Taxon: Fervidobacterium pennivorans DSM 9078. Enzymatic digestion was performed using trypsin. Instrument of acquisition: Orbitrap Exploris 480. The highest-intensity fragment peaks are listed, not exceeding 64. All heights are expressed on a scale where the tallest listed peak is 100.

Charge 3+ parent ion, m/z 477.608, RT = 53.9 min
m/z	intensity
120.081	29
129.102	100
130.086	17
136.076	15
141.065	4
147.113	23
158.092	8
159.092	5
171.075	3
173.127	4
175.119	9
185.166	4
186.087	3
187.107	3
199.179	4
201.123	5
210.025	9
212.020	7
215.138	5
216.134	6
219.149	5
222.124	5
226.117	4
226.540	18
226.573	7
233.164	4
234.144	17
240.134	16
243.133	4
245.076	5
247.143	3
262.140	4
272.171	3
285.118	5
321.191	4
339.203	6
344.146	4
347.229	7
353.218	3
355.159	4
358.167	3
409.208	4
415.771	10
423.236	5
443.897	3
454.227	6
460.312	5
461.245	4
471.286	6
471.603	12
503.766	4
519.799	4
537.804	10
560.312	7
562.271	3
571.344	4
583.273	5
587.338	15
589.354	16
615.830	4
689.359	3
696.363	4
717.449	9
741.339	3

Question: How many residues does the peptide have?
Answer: Length: 12 residues.

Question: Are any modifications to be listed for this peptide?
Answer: No, there is none to report.

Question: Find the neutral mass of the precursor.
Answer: The value is 1429.802 Da, the product of (m/z − 1.00728) and 3.

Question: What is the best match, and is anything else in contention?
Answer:
  EKVDELKELLSK - 0.99

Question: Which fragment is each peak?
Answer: y1-18 129.102, y1-17 130.086, y1 147.113, y2-18 216.134, y2 234.144, b2-18 240.134, b3-18 339.203, int(VDE) 344.146, y3 347.229, y7^2 415.771, b4-18 454.227, y4 460.312, y8-18^2 471.286, p-18^3 471.603, y9^2 537.804, y5-18 571.344, b5-18 583.273, y10^2 587.338, y5 589.354, y6 717.449

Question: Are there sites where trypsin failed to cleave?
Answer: Yes, 2; the enzyme did not cut after K2 and K7.

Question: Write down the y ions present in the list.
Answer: y1, y2, y3, y4, y5, y6, y7, y9 and y10.

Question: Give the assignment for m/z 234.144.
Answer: The m/z 234.144 peak is y2, meaning the last 2 residues (SK), charge 1+.